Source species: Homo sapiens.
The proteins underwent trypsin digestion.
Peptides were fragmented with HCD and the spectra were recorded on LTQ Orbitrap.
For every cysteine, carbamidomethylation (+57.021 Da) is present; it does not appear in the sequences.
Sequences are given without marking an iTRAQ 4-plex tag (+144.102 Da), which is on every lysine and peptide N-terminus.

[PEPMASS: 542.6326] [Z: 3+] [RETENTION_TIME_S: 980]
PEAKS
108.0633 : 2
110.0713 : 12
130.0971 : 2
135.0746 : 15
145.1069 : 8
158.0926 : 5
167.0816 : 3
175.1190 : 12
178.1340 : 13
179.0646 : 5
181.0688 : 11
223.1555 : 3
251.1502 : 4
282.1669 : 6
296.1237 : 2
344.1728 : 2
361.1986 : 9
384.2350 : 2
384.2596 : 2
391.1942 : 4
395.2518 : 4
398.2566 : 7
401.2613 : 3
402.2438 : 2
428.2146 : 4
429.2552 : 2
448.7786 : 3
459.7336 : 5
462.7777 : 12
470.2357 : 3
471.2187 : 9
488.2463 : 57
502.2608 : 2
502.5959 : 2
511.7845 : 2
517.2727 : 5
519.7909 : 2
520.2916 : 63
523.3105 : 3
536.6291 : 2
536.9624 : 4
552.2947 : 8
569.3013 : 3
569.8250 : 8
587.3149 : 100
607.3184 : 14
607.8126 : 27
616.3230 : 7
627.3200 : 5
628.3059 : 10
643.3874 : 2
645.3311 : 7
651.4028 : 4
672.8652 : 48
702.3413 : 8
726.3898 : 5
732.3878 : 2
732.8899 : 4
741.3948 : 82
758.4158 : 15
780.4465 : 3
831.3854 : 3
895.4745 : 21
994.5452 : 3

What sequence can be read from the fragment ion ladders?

Given a precursor m/z of 542.6326 and a charge of 3+, the neutral mass equals 1624.876 Da.

Here is the y series, read from the C-terminus and starting from water plus a proton (19.018):
y1 175.1190: +156.1012 = R
y3 391.1942: +216.0752 = a gap that fits D + T, or E + S (order open)
y4 488.2463: +97.0521 = P
y5 587.3149: +99.0686 = V
y6 702.3413: +115.0264 = D
y7 831.3854: +129.0441 = E
Final y -> MH+: 794.50 = an unread stretch

b ladder from the N-terminus, baseline proton = 1.007:
b1 282.1669: +281.1596 = H with the terminal +144.10
b2 395.2518: +113.0849 = L/I
b3 523.3105: +128.0587 = Q

Between the cleavages of b 523.3105 and y 831.3854, by the precursor mass: 272.19 = K(+144.10)

From these steps alone: HLQKEDVP{216.0752}R. Mass does not tell L from I, so L stands for either.

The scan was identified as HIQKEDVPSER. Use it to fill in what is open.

SE weighs 216.075, for the gap of 216.0752.
Calculated mass 1624.878 Da; observed 1624.876 Da.

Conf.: confident
Matched peaks: 110.0713 H immonium, 158.0926 y1-17, 175.1190 y1, 282.1669 b1, 384.2350 int(KE-18), 391.1942 y3, 395.2518 b2, 398.2566 b4^2, 401.2613 int(QK), 402.2438 int(KE), 462.7777 b5^2, 470.2357 y4-18, 471.2187 y4-17, 488.2463 y4, 517.2727 int(KED), 520.2916 b6^2, 523.3105 b3, 536.6291 parent-18^3, 536.9624 parent-17^3, 552.2947 y8^2, 569.3013 y5-18, 569.8250 b7^2, 587.3149 y5, 607.3184 y9-18^2, 607.8126 y9-17^2, 616.3230 y9^2, 643.3874 int(IQKE), 645.3311 int(QKED), 672.8652 y10^2, 702.3413 y6, 726.3898 b10^2, 831.3854 y7